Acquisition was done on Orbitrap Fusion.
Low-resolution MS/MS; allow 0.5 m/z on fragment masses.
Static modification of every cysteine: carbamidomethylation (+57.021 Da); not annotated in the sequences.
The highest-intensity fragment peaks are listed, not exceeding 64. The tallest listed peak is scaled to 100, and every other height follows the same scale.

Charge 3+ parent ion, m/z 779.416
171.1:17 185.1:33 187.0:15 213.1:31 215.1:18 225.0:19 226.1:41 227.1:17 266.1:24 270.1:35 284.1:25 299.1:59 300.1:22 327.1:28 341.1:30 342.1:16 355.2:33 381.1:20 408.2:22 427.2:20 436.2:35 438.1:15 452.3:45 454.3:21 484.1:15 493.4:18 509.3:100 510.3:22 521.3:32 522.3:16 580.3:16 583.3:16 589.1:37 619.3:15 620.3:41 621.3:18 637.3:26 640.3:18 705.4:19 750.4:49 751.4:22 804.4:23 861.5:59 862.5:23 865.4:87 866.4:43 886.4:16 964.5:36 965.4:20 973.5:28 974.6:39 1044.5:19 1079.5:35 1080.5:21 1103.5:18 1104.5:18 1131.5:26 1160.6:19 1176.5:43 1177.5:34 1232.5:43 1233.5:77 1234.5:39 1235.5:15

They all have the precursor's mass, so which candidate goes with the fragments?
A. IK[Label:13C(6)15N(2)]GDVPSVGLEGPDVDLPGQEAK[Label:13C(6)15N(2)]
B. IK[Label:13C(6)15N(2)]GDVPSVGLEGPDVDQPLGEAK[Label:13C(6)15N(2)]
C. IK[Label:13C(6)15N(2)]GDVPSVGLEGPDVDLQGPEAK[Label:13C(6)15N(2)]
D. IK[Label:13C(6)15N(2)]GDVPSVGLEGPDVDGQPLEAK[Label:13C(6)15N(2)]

Option: C; peptide: IK[Label:13C(6)15N(2)]GDVPSVGLEGPDVDLQGPEAK[Label:13C(6)15N(2)]. The counts of b and y ions that match are 18 for A, 17 for B, 21 for C and 18 for D.

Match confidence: 99%
What each peak is: 226.1 -> y2, 355.2 -> y3, 452.3 -> y4, 509.3 -> y5, 510.3 -> y5 isotope, 521.3 -> b5, 589.1 -> y11 2+, 619.3 -> y6-H2O, 620.3 -> b13-H2O 2+ or y6-NH3, 637.3 -> y6, 705.4 -> b7, 750.4 -> y7, 751.4 -> y7 isotope, 804.4 -> b8, 861.5 -> b9, 862.5 -> b9 isotope, 865.4 -> y8, 866.4 -> y8 isotope, 964.5 -> y9, 965.4 -> y9 isotope, 974.6 -> b10, 1044.5 -> y21 2+, 1079.5 -> y10, 1080.5 -> y10 isotope, 1160.6 -> b12, 1176.5 -> y11, 1177.5 -> y11 isotope, 1233.5 -> y12, 1234.5 -> y12 isotope